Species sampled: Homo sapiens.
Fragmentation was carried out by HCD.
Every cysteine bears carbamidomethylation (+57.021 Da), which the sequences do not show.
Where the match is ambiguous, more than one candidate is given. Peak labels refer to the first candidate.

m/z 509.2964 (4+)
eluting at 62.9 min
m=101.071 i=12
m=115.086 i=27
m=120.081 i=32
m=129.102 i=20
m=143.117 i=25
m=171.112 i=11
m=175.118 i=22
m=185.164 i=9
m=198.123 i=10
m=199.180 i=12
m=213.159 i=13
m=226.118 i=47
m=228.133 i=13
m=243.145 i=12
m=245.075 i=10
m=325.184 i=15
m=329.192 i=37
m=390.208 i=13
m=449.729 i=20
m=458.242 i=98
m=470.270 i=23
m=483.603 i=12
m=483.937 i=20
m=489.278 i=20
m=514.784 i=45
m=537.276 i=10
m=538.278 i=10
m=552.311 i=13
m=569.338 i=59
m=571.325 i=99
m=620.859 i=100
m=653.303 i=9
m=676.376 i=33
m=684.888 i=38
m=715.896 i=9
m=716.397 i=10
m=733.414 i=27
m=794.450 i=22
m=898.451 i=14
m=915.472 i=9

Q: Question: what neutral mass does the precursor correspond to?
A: M = (m/z − 1.00728) × 4 = 2033.156 Da.

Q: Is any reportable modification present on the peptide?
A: No reportable modification.

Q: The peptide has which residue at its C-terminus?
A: R (arginine).

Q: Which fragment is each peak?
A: y1 (175.118) | y3 (329.192) | y8 (915.472) | y9++ (514.784) | y10++ (571.325) | y11++ (620.859) | y12++ (684.888) | y13++ (733.414) | y13+++ (489.278) | b2 (243.145) | b4 (470.270) | b5 (569.338) | b7 (794.450) | y8-NH3 (898.451) | y8-NH3++ (449.729) | y12-NH3++ (676.376) | b2-NH3 (226.118) | b5-NH3 (552.311) | b6-NH3++ (325.184) | VL-CO internal (185.164) | VL internal (213.159) | LN internal (228.133) | imm Q (101.071) | imm F (120.081)

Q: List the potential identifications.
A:
1) NKLNVPQVLLPFGREPGR 0.98